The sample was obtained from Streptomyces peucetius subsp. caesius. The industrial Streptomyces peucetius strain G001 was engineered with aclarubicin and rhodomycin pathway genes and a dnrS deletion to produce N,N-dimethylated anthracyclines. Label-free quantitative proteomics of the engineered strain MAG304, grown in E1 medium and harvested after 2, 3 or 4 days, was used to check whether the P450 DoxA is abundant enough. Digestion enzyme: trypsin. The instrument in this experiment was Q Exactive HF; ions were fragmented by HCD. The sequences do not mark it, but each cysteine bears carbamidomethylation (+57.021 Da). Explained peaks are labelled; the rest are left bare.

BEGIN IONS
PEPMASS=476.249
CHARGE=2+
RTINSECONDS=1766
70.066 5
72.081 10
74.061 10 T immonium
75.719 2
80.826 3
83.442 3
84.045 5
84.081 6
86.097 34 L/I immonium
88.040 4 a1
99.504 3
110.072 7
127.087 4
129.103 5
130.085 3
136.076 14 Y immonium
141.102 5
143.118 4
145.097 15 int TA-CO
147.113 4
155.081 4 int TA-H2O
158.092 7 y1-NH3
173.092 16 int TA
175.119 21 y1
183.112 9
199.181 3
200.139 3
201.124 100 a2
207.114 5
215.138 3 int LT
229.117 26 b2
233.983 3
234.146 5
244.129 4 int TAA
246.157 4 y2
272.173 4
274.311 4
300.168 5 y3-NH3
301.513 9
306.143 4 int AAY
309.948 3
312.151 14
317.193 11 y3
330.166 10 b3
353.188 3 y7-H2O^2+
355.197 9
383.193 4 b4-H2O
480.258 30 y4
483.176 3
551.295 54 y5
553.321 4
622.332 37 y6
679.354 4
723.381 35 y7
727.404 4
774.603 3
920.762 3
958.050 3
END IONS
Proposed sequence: DLTAAYAAR, probability 99%
Modified residues: none | Chemical formula: C41H66N12O14 | Calculated monoisotopic mass: 950.4821 Da | Bonds covered: 7 of 8 | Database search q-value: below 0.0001 | From protein: Amino acid adenylation domain-containing protein (OGH68_30815, A0ABY6IFC3) | Position in protein: 4447-4455 | Observed mass: 950.483 Da | Order taken from the database: D1-L2